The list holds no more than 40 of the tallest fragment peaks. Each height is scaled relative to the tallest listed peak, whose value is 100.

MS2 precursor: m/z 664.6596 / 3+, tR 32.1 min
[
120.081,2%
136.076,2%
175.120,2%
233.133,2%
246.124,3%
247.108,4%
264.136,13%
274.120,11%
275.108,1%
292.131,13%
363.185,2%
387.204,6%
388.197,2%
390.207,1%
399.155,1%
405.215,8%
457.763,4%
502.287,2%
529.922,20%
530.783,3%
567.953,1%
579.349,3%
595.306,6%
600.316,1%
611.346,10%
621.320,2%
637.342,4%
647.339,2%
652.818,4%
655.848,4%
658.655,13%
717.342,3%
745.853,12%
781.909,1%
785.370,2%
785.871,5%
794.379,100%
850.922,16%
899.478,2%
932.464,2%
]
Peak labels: 136.076 -> Y immonium | 175.120 -> y(1) | 264.136 -> a(2) | 274.120 -> b(2)-H2O | 292.131 -> b(2) | 363.185 -> y(3) | 387.204 -> b(3)-H2O | 399.155 -> int PGED | 405.215 -> b(3) | 529.922 -> y(14)+++ | 530.783 -> y(9)++ | 595.306 -> y(10)++ | 652.818 -> y(11)++ | 658.655 -> precursor-H2O+++ | 717.342 -> y(12)++ | 745.853 -> y(13)++ | 785.370 -> y(14)-H2O++ | 785.871 -> y(14)-NH3++ | 794.379 -> y(14)++ | 850.922 -> y(15)++
Potential peptides:
1) QYIPGEDELEAVREMGR	99%
Modifications: none | Mass error: +7.6 ppm | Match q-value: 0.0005 | Protein: Flavorubredoxin (SAMN02745219_01640, A0A1M6G5M6) | Position in protein: 368-384 | Measured neutral mass: 1990.957 Da | Specificity: one end was not made by the enzyme | Order taken from the database: Q1-Y2, L9-E14, M15-G16

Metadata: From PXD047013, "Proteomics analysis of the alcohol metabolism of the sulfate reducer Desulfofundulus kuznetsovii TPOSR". This sample is of Desulfofundulus sp. TPOSR origin. The sample: strain: TPOSR (DSM 110707); genome: GCF_011393055.1; material: cells; treatment: methanol (20 mM) as electron donor; time: mid-exponential phase. Cleavage enzyme: trypsin. Acquired on Orbitrap Exploris 480 with HCD.